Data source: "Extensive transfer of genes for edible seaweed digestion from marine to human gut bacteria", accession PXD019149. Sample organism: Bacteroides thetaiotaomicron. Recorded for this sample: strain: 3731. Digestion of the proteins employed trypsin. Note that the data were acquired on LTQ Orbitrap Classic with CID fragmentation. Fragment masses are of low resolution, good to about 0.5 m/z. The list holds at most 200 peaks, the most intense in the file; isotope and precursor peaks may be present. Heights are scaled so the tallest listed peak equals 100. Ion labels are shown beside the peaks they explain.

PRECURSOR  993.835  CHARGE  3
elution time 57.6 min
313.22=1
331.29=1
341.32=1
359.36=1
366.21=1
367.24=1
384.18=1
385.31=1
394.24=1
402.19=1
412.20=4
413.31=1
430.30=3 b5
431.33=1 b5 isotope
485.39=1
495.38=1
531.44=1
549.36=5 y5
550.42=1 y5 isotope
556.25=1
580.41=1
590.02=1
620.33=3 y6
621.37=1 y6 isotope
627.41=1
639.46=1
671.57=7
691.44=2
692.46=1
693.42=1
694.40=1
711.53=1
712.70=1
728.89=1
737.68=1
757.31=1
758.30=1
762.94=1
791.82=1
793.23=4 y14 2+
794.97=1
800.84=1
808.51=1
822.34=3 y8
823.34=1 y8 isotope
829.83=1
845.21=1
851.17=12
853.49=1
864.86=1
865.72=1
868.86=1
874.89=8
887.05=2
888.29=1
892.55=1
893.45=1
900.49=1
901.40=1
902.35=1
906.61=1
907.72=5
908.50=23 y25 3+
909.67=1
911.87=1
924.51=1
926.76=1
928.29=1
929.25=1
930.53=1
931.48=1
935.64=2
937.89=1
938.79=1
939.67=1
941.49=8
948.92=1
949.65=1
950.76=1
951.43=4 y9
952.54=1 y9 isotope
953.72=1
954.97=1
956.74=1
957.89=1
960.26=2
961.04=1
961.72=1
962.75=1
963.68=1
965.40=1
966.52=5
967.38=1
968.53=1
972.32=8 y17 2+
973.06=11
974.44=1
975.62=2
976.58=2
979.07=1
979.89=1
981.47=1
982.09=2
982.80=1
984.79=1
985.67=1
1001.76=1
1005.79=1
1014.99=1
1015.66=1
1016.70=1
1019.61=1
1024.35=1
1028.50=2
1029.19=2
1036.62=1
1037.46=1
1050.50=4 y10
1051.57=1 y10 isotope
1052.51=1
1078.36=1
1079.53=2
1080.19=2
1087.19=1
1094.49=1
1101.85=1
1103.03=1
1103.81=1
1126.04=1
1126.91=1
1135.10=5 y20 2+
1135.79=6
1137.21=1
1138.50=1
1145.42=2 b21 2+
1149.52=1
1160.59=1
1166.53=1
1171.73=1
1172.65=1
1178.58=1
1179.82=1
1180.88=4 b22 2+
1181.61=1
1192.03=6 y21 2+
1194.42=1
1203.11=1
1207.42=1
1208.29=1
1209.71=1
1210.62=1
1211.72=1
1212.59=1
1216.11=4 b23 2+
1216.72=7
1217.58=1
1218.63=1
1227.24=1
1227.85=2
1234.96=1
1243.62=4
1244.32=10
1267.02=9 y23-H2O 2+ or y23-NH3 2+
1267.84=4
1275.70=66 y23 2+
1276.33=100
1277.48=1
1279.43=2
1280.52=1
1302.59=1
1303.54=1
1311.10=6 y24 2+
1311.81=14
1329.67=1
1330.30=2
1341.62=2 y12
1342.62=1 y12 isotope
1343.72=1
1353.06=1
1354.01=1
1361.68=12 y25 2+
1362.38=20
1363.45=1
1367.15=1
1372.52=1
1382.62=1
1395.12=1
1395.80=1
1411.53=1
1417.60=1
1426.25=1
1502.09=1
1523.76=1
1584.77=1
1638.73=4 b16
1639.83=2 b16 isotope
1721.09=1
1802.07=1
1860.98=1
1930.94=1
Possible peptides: {"TGVTAPAINVIENDKDYKVEMAAPGM[Oxidation]TK": "98%"}
PTMs: oxidation on M26 | Calculated monoisotopic mass: 2978.4729 Da | Matched intensity: 35% | Backbone bonds with an ion: 14 of 27 | Protein: Hsp20/alpha crystallin family protein (DW011_06320, A0A0P0FDI3) | Location: 27-54